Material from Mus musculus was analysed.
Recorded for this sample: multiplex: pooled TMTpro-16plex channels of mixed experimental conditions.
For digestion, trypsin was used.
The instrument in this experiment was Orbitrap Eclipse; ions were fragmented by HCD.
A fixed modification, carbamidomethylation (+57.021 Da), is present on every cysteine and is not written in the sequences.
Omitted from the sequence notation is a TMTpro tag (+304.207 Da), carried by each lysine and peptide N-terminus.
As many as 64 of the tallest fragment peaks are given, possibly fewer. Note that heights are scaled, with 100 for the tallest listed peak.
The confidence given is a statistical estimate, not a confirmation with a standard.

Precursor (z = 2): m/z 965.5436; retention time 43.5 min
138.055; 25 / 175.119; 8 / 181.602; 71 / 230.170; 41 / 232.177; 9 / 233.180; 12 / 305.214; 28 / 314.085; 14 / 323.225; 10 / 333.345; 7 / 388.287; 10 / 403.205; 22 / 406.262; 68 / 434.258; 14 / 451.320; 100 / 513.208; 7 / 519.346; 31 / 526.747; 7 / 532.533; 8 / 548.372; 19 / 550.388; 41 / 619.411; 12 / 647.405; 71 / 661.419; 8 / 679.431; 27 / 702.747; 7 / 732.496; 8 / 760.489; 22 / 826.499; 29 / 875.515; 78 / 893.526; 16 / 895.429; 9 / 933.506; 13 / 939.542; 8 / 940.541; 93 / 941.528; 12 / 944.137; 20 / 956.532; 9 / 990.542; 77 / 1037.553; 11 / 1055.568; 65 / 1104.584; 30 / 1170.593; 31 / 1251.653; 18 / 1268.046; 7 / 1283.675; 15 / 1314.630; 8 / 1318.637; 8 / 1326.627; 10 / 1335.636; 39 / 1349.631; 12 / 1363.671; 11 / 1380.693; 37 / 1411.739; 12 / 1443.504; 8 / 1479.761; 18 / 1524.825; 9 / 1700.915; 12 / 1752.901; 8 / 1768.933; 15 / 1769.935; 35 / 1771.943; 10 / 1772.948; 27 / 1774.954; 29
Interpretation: TLQLDN(+0.98)NFEVK, probability 98%
Modified residues: deamidation on N6
Elemental formula: C74[13C]14H142N16[15N]4O27
Precursor mass error: +1.1 ppm
Bond coverage: 10 of 10
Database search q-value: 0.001
Protein's organism: Mus musculus
Residues whose order the peaks leave open: none
Peak assignments: [(305.214, "whole tag"), (406.262, "b1"), (451.320, "y1"), (519.346, "b2"), (550.388, "y2"), (619.411, "a3"), (647.405, "b3"), (661.419, "y3-H2O"), (679.431, "y3"), (732.496, "a4"), (760.489, "b4"), (826.499, "y4"), (875.515, "b5"), (940.541, "y5"), (956.532, "parent-H2O²⁺"), (990.542, "b6"), (1037.553, "y6-H2O"), (1055.568, "y6"), (1104.584, "b7"), (1170.593, "y7"), (1251.653, "b8"), (1283.675, "y8"), (1363.671, "b9-NH3"), (1380.693, "b9"), (1411.739, "y9"), (1479.761, "b10"), (1524.825, "y10")]